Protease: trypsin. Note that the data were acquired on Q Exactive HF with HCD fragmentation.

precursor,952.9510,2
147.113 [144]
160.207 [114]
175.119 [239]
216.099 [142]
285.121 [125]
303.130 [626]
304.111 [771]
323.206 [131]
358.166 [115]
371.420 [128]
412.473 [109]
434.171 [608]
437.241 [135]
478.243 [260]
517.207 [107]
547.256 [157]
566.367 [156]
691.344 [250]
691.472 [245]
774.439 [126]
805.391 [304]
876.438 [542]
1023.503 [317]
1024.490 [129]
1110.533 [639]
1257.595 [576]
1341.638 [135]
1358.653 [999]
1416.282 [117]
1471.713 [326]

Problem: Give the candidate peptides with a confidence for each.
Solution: SSQMITFSFANGGVATMR
Confidence: near certain
Runners-up: none in contention

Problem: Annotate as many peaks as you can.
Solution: y1 175.119; y4 478.243; y7 691.344; y8 805.391; y9 876.438; y10 1023.503; y11 1110.533; y12 1257.595; y13 1358.653; y14 1471.713; b3 303.130; b4 434.171; b5 547.256; y13-NH3 1341.638; b3-H2O 285.121; internal SQ 216.099

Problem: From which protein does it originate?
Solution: PGM2 protein (PGM2, A6QQ11), residues 556 to 573.

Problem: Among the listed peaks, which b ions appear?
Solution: b3, b4 and b5.

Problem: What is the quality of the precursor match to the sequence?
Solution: The deviation from the calculated m/z of 952.9533 is -2.4 ppm.

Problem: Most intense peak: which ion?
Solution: m/z 1358.653 is assigned as y13, that is, the last 13 residues (TFSFANGGVATMR), charge 1+.